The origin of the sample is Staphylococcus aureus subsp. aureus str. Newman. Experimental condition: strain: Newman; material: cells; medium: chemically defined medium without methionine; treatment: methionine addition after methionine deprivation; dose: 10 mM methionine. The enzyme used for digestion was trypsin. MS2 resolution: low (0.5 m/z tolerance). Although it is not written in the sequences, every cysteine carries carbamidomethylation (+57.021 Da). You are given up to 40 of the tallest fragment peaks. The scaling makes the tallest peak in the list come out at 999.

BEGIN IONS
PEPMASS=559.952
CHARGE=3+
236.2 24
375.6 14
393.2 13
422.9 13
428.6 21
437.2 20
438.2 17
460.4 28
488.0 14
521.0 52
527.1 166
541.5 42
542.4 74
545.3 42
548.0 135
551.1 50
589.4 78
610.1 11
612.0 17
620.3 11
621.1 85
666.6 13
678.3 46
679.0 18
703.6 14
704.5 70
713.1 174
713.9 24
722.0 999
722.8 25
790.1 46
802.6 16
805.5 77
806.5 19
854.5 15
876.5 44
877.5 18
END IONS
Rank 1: VK(+8)SDNNK(+8)ATDEFQR(+10) (99%)
Monoisotopic mass: 1676.8328 Da; Intensity explained: 75%; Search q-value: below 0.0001; Taxon: Staphylococcus aureus; Precursor neutral mass: 1676.834 Da; Stretches of unproven order: N5-K7, F12-R14
Peak annotations:
460.4 → y3
589.4 → y4
704.5 → y5
805.5 → y6
876.5 → y7
621.1 → y10++
678.3 → y11++
722.0 → y12++
790.1 → y13++
527.1 → y13+++
236.2 → b2
545.3 → b10++
713.1 → y12-H2O++
806.5 → y6 isotope
877.5 → y7 isotope